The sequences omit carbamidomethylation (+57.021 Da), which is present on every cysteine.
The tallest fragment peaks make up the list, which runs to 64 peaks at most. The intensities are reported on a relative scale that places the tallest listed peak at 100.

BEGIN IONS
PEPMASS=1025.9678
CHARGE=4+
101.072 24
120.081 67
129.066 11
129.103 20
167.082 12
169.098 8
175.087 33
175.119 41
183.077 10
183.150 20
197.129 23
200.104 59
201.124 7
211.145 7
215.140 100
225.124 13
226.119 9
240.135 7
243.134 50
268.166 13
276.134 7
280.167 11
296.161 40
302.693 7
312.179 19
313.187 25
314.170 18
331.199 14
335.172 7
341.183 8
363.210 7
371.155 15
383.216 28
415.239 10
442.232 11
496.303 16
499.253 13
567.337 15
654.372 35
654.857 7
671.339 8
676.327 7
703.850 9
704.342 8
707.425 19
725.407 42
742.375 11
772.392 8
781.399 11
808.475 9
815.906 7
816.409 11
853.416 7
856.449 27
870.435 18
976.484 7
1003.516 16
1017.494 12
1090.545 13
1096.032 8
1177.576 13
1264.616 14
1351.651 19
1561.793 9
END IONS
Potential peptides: unknown
Neutral mass: 4099.842 Da

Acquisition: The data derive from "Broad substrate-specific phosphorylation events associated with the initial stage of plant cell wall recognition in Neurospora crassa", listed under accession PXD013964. The sample under study is from Neurospora crassa. Conditions of this sample: strain: FGSC 2489; genotype: wild type; medium: Vogel's salts, pre-grown on 2% sucrose; treatment: D-xylose; dose: 2 mM; time: 2 minute; extract: IMAC phosphopeptide enrichment. Acquisition instrument: Q Exactive.